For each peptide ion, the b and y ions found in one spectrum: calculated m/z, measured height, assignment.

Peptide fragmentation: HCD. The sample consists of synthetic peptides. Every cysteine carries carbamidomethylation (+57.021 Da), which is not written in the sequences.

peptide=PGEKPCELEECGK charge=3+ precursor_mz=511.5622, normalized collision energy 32
718.31 (100) = y12^2,
1121.46 (63) = y9,
147.11 (46) = y1,
561.23 (35) = y9^2,
735.33 (32) = y6,
625.28 (29) = y10^2,
622.25 (27) = y5,
364.16 (26) = y3,
204.13 (25) = y2,
864.38 (20) = y7,
284.12 (19) = b3,
493.21 (18) = y4,
155.08 (18) = b2,
412.22 (17) = b4,
798.35 (17) = b7,
399.68 (15) = b7^2,
456.22 (14) = b8^2

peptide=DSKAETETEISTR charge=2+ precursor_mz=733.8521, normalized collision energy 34
1136.54 (100) = y10,
1065.51 (71) = y9,
936.46 (67) = y8,
706.37 (33) = y6,
175.12 (32) = y1,
835.42 (28) = y7,
402.20 (23) = b4,
476.28 (19) = y4,
632.82 (16) = y11^2,
363.20 (9) = y3,
1264.64 (5) = y11,
531.24 (5) = b5,
605.33 (5) = y5,
676.34 (4) = y12^2,
276.17 (4) = y2,
331.16 (3) = b3

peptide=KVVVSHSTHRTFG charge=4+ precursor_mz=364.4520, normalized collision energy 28
564.78 (100) = y10^2,
515.25 (93) = y9^2,
471.73 (42) = y8^2,
614.32 (37) = y11^2,
805.40 (27) = y7,
480.26 (23) = y4,
403.20 (21) = y7^2,
409.88 (17) = y11^3,
442.90 (13) = y12^3,
314.82 (13) = y8^3,
327.24 (13) = b3

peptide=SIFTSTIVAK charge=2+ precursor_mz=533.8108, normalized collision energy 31
866.50 (100) = y8,
719.43 (39) = y7,
201.12 (39) = b2,
618.38 (32) = y6,
317.22 (11) = y3,
218.15 (6) = y2,
531.35 (5) = y5,
433.75 (5) = y8^2,
348.19 (4) = b3,
430.30 (3) = y4,
147.11 (2) = y1,
449.24 (2) = b4,
536.27 (1) = b5,
360.22 (1) = y7^2,
979.58 (1) = y9

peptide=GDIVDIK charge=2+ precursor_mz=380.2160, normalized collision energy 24
474.29 (100) = y4,
260.20 (67) = y2,
587.38 (62) = y5,
375.22 (39) = y3,
173.06 (27) = b2,
147.11 (19) = y1,
294.19 (18) = y5^2,
286.14 (12) = b3,
385.21 (1) = b4,
351.71 (1) = y6^2,
702.40 (1) = y6,
500.24 (1) = b5,
237.65 (1) = y4^2,
613.32 (1) = b6

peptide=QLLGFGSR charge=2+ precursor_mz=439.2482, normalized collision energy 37
523.26 (100) = y5,
636.35 (73) = y6,
319.17 (28) = y3,
175.12 (22) = y1,
466.24 (21) = y4,
749.43 (8) = y7,
242.15 (7) = b2,
262.15 (3) = y2,
355.23 (2) = b3,
233.62 (1) = y4^2,
703.38 (1) = b7

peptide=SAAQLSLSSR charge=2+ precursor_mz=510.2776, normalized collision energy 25
549.30 (100) = y5,
662.38 (84) = y6,
159.08 (34) = b2,
790.44 (27) = y7,
358.17 (25) = b4,
861.48 (23) = y8,
431.24 (22) = y8^2,
230.11 (21) = b3,
349.18 (21) = y3,
462.27 (20) = y4,
471.26 (16) = b5,
395.72 (11) = y7^2,
262.15 (7) = y2,
558.29 (4) = b6,
175.12 (2) = y1,
466.76 (2) = y9^2,
671.37 (1) = b7,
758.40 (1) = b8,
275.15 (1) = y5^2,
331.70 (1) = y6^2,
932.52 (1) = y9